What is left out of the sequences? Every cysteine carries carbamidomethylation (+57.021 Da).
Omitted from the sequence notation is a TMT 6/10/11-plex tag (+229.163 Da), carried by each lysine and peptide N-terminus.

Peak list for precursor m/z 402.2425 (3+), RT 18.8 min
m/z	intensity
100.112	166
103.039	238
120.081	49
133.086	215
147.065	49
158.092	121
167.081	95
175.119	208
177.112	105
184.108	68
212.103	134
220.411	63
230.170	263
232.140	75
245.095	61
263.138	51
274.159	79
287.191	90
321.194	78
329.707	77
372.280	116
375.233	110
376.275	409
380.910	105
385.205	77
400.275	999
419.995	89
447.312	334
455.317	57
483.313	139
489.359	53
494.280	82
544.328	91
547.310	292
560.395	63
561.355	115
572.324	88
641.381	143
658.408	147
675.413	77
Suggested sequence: GLM[+15.9949]PNAK
Confidence: 99%
Bond coverage: 6 of 6 | Protein match: Large ribosomal subunit protein uL1 (rplA, A0A6P1ZIH1) | Protein positions: 134-140
Interpreted peaks:
376.275: y1
447.312: y2
561.355: y3
658.408: y4
329.707: y4++
287.191: b1
400.275: b2
547.310: b3
544.328: y3-NH3
641.381: y4-NH3
321.194: y4-NH3++
483.313: b3-CH4SO
372.280: a2
380.910: p-CH4SO+++
184.108: internal PN-CO
212.103: internal PN
245.095: internal M[+15.9949]P
230.170: whole tag

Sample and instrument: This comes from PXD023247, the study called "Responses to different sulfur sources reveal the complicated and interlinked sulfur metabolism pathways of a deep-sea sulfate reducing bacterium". Sample species: Oceanidesulfovibrio marinus. Conditions of this sample: run type: fraction series; strain: CS1; material: cells. Proteolysis was carried out with trypsin. Mass spectrometer: Q Exactive Plus. Fragmentation method: HCD.